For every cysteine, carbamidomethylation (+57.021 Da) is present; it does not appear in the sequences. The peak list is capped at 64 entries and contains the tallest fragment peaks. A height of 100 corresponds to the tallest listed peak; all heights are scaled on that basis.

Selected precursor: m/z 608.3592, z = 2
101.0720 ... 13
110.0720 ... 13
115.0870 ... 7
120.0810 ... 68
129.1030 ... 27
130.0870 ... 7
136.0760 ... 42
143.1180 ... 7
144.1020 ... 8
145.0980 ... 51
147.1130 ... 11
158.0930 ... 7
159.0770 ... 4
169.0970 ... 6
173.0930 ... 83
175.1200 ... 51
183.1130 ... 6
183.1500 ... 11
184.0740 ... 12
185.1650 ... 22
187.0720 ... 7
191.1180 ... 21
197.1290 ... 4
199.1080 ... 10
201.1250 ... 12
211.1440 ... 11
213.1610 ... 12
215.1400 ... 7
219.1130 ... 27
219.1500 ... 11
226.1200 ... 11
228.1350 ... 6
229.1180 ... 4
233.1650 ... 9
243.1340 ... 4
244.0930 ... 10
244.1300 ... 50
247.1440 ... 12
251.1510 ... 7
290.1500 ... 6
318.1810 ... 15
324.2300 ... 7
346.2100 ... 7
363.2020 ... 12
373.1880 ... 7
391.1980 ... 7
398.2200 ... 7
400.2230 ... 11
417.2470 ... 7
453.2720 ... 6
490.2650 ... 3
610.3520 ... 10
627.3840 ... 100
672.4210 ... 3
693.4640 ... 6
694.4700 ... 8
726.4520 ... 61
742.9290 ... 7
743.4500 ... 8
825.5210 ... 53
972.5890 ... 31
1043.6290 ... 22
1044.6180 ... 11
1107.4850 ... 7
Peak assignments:
y1: 175.1200
y3: 417.2470
y5: 627.3840
y6: 726.4520
y7: 825.5210
y8: 972.5890
y9: 1043.6290
b2: 173.0930
b3: 244.1300
b4: 391.1980
b5: 490.2650
y1-NH3: 158.0930
y3-NH3: 400.2230
y5-NH3: 610.3520
b3-H2O: 226.1200
b4-H2O: 373.1880
a2: 145.0980
a4: 363.2020
int(PI-CO): 183.1500
int(AF-CO): 191.1180
int(VP): 197.1290
int(PI): 211.1440
int(LE-CO): 215.1400
int(AF): 219.1130
int(FV-CO): 219.1500
int(LE): 243.1340
int(FV): 247.1440
int(AAF): 290.1500
int(AFV): 318.1810
int(PIL): 324.2300
int(PILE): 453.2720
immonium F: 120.0810
Ranked matches:
1. TAAFVVPILER (0.99)
Modified residues: none | Theoretical neutral mass: 1214.7023 Da | Precursor error: +1.3 ppm | Matched intensity: 71% | Bonds covered: 7 of 10 | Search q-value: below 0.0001 | Protein's organism: Neurospora crassa | Observed mass: 1214.704 Da | Stretches of unproven order: T1-A2, P7-I8, L9-E10

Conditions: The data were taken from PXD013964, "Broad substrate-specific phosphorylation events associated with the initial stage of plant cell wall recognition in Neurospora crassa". This one is from Neurospora crassa. The sample: strain: FGSC 2489; genotype: wild type; medium: Vogel's salts, pre-grown on 2% sucrose; treatment: D-xylose; dose: 2 mM; time: 2 minute. The protein sample was treated with trypsin for digestion. These spectra were measured on Q Exactive.